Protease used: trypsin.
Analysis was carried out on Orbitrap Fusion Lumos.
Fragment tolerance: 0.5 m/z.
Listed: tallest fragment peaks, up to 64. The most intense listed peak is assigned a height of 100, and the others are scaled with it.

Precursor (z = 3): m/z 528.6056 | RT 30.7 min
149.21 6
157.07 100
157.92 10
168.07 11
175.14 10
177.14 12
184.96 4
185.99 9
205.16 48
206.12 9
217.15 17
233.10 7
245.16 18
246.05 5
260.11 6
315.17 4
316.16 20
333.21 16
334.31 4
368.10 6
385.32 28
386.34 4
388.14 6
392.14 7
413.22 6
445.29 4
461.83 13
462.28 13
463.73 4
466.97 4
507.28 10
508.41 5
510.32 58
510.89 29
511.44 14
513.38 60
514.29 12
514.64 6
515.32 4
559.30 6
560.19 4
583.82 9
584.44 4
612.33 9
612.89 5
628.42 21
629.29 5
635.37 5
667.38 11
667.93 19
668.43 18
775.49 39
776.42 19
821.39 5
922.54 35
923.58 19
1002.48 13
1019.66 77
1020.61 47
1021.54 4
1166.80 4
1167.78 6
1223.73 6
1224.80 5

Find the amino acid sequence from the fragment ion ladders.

Precursor (3+) at m/z 528.6056: neutral mass 1582.795 Da.

y ions, from the C-terminus, starting at water plus a proton (19.018):
y1 175.14: +156.12 = R
y3 385.32: +210.18 = perhaps L/I + P (order unknown)
y4 513.38: +128.06 = K/Q
y5 628.42: +115.04 = D
y6 775.49: +147.07 = F
y7 922.54: +147.05 = F
y8 1019.66: +97.12 = P
y9 1166.80: +147.14 = F
y10 1223.73: +56.93 = G
Gap from the last y ion to MH+: 360.07 = a stretch that the mass alone does not identify

From these steps alone: {360.07}GFPFFD(K/Q){210.18}R.

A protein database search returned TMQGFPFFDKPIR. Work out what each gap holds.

TMQ weighs 360.147, for the gap of 360.07.
PI weighs 210.137, for the gap of 210.18.
The whole peptide comes to 1582.797 Da, against 1582.795 measured.

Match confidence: 99%
Marked peaks: 175.14 = y(1) | 385.32 = y(3) | 513.38 = y(4) | 628.42 = y(5) | 775.49 = y(6) | 388.14 = y(6)^2 | 922.54 = y(7) | 461.83 = y(7)^2 | 1019.66 = y(8) | 510.32 = y(8)^2 | 1166.80 = y(9) | 583.82 = y(9)^2 | 1223.73 = y(10) | 612.33 = y(10)^2 | 233.10 = b(2) | 157.07 = y(1)-H2O | 667.38 = y(11)-H2O^2 | 205.16 = a(2) | 333.21 = a(3) | 386.34 = y(3) iso1 | 514.29 = y(4) iso1 | 629.29 = y(5) iso1 | 776.42 = y(6) iso1 | 923.58 = y(7) iso1 | 1020.61 = y(8) iso1 | 1224.80 = y(10) iso1